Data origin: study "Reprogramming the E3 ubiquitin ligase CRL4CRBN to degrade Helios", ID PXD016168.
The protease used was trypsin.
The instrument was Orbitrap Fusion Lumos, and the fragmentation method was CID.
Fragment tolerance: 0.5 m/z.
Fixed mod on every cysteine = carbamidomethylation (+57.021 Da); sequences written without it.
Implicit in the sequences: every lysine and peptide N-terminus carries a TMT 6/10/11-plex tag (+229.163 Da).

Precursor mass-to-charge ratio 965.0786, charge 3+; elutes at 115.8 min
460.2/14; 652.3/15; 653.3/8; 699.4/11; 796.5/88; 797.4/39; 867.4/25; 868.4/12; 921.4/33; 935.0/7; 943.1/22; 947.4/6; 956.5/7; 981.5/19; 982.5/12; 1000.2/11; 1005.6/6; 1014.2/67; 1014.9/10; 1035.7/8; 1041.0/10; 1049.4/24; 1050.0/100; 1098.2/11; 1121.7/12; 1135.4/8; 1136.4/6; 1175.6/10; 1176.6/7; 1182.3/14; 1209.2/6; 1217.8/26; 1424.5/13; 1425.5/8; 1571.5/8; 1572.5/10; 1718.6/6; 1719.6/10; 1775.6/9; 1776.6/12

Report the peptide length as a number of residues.
22 residues.

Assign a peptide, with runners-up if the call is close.
FCDCCYCEFFGHNAPPAAPTSR, high

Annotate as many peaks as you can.
796.5 y8 | 1014.2 b13++ | 797.4 y8 M+1 | 1217.8 b18++ | 867.4 y9 | 1049.4 b14++ | 981.5 y10 | 652.3 b3 | 1182.3 b17++ | 460.2 y4 | 1424.5 b8 | 982.5 y10 M+1 | 868.4 y9 M+1 | 1776.6 b11 M+1 | 1121.7 y19++ | 1098.2 b15++ | 699.4 y7 | 1175.6 y12 | 1572.5 b9 M+1 | 1775.6 b11 | 1571.5 b9 | 1135.4 b6 | 653.3 b3 M+1 | 1425.5 b8 M+1 | 1176.6 y12 M+1 | 1718.6 b10 | 1136.4 b6 M+1

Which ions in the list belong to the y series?
y4, y7, y8, y9, y10, y12 and y19.

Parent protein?
Protein FAM193B (FAM193B, Q96PV7), residues 412 to 433.

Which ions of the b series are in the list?
b3, b6, b8, b9, b10, b11, b13, b14, b15, b17 and b18.

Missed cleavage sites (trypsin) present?
Missed sites: 0.